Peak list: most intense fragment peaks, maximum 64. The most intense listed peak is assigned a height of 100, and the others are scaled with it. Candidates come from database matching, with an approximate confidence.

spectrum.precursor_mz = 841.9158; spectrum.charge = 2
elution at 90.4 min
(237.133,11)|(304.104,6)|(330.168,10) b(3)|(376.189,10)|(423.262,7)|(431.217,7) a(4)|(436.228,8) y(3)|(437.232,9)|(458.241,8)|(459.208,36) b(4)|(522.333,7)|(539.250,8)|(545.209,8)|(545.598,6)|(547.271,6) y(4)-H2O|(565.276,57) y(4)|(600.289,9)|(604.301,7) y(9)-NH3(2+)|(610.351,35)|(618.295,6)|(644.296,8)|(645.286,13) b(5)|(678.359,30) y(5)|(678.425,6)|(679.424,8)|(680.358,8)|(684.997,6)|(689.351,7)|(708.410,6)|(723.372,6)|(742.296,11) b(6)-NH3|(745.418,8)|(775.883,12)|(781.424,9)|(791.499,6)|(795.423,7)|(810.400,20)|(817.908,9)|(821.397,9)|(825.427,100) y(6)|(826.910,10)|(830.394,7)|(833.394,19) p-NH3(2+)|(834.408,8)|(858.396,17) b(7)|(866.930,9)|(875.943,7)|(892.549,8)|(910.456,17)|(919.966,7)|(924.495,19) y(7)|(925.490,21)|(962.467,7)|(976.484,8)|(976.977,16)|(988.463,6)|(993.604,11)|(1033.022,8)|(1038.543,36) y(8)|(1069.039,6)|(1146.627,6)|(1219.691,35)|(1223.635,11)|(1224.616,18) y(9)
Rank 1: TLDEWNVFIENFR
Conf.: 0.99
Lower-ranked matches: none
Mods: none
Formula: C78H111N19O23
Cleavages seen: 8 of 12
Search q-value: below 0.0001
Looks chimeric with: GITWGEDTLWVYLK (2+), giving y(3) = 423.262; b(4) = 458.241; y(4) = 522.333; y(5) = 708.410; y(10) = 1223.635

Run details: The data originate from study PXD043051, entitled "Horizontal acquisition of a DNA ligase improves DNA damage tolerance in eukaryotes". The specimen is from Adineta vaga. The sample: material: whole animal soluble protein extract. Enzyme used for proteolysis: trypsin. Note that the instrument was timsTOF Pro.